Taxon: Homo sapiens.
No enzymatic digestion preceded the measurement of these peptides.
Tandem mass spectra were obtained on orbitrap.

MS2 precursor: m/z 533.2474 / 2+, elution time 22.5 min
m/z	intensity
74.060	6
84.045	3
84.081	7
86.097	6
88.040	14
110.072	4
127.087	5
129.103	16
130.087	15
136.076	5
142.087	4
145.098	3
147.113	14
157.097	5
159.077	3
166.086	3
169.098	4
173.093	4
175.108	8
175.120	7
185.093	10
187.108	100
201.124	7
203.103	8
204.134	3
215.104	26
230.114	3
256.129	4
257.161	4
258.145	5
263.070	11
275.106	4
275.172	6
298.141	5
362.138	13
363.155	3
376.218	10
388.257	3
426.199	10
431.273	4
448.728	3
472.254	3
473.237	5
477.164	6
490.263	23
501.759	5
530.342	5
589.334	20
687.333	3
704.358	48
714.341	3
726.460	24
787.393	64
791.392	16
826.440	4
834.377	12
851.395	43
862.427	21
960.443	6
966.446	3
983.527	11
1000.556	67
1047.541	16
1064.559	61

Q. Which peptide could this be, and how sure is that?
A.
1) DVM[+15.9949]DVNTQK | 0.99

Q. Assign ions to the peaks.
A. y1 147.113; y2 275.172; y3 376.218; y4 490.263; y5 589.334; y6 704.358; y7 851.395; y7++ 426.199; b2 215.104; b3 362.138; b4 477.164; y1-H2O 129.103; y1-NH3 130.087; y2-H2O 257.161; y2-NH3 258.145; y4-H2O 472.254; y4-NH3 473.237; y6-NH3 687.333; y7-CH4SO 787.393; y7-NH3 834.377; b3-CH4SO 298.141; a1 88.040; a2 187.108; TQ internal 230.114; M[+15.9949]D internal 263.070; imm(T) 74.060; imm(Q-NH3) 84.045; imm(K-NH3) 84.081

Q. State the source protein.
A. Lysine-specific demethylase 2A (KDM2A, Q9Y2K7), residues 109 to 117 (other genes whose proteins hold it: 1).

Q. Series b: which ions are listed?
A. b2, b3 and b4.

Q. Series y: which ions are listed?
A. y1, y2, y3, y4, y5, y6 and y7.